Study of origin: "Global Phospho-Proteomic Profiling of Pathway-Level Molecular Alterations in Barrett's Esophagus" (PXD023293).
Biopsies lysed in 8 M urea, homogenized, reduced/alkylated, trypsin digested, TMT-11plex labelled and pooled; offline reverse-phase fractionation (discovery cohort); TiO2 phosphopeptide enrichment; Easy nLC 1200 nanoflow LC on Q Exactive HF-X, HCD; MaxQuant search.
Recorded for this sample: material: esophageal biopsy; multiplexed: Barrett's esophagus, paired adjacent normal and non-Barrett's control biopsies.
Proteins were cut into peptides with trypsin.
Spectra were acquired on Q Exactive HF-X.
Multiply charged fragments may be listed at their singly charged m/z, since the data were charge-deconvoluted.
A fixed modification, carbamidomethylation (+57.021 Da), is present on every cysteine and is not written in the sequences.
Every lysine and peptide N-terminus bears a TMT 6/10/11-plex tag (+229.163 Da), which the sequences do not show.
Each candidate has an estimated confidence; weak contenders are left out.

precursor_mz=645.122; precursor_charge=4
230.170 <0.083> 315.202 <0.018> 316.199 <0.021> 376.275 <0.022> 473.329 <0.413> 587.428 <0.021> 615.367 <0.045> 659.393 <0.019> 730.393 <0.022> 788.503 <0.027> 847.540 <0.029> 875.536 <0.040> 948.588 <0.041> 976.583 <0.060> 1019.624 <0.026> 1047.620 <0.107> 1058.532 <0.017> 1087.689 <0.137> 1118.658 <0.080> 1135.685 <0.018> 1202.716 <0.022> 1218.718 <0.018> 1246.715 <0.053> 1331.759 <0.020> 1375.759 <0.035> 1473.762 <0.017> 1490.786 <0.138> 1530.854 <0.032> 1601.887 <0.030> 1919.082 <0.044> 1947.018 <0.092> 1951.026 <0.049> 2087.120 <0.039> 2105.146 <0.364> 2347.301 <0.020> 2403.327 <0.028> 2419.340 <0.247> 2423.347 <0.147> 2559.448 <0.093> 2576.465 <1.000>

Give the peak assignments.
376.28 (y1) | 473.33 (y2) | 659.39 (y4) | 1087.69 (y6) | 1202.72 (y7) | 1331.76 (y8) | 1530.85 (y10) | 1601.89 (y11) | 587.43 (b1) | 788.50 (b3) | 875.54 (b4) | 976.58 (b5) | 1047.62 (b6) | 1118.66 (b7) | 1246.72 (b8) | 1375.76 (b9) | 1490.79 (b10) | 1919.08 (b12) | 2105.15 (b14) | 1473.76 (b10-NH3) | 2087.12 (b14-H2O) | 847.54 (a4) | 948.59 (a5) | 1019.62 (a6) | 1218.72 (a8) | 615.37 (int(DAKA)) | 230.17 (tag ion)

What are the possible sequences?
KSNSTAAQEDAKADPK (prob. 0.99)

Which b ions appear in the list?
b1, b3, b4, b5, b6, b7, b8, b9, b10, b12 and b14.

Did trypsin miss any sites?
The count is 2, after K1 and K12.

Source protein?
Zinc finger protein 185 (ZNF185, O15231), residues 387 to 402.